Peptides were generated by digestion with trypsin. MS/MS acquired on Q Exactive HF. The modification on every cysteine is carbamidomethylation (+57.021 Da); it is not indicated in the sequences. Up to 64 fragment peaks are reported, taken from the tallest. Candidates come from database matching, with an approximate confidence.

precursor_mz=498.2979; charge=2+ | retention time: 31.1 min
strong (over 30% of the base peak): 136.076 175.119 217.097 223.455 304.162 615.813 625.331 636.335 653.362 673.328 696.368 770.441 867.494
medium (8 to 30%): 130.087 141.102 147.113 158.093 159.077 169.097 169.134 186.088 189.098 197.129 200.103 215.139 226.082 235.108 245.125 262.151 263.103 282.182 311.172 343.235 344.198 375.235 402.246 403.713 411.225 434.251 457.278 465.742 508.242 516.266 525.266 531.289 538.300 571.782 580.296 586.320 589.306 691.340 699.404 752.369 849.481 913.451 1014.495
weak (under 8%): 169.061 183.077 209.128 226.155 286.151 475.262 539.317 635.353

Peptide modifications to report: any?
No, nothing to report.

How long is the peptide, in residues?
Residues: 9.

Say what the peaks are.
y8 (867.494), b6 (653.362), y7 (770.441), b6-NH3 (636.335), y3 (343.235), y1 (147.113), int(PAIEN) (525.266), y6 (699.404), y8 2+ (434.251), y4 (457.278), y5 (586.320), b4-NH3 2+ (197.129), y1-NH3 (130.087), int(PAIE) (411.225), int(PAI) (282.182), b8 (849.481), int(NPV) (311.172), b6-H2O (635.353), b5 (539.317), b2 (226.155), b2-NH3 (209.128)

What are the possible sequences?
KPAIENPVK
ID confidence: firm

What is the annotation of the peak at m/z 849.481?
What appears at m/z 849.481 is b8, namely the first 8 residues (KPAIENPV), charge 1+.

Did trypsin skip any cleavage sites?
No, none.

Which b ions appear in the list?
b2, b5, b6 and b8.